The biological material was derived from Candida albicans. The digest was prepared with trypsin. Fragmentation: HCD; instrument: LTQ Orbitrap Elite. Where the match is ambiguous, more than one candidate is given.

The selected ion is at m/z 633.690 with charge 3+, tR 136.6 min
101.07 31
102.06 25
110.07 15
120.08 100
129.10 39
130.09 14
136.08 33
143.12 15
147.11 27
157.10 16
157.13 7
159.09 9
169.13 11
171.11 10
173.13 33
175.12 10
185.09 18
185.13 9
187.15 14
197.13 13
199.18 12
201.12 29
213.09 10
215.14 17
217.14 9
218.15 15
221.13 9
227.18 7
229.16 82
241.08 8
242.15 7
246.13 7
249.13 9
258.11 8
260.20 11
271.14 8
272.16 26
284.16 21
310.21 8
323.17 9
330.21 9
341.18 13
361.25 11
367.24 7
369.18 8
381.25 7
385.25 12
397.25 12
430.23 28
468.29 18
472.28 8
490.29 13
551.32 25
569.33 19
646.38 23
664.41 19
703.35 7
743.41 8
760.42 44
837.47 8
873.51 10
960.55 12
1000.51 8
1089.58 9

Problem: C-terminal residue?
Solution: K, lysine.

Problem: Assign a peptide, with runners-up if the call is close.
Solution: SPVLATIQESINGVETIK
Estimated confidence: 99%

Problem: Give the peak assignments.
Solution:
101.07,imm Q
102.06,imm E
129.10,y1-H2O
130.09,y1-NH3
147.11,y1
157.10,a2
185.09,b2
260.20,y2
271.14,int(NGV)
284.16,b3
310.21,int(PVL)
361.25,y3
381.25,int(PVLA)
385.25,int(VLAT)
397.25,b4
468.29,b5
472.28,y4-H2O
490.29,y4
551.32,b6-H2O
569.33,b6
646.38,y6
664.41,b7-H2O
743.41,y7-NH3
760.42,y7
873.51,y8
960.55,y9
1089.58,y10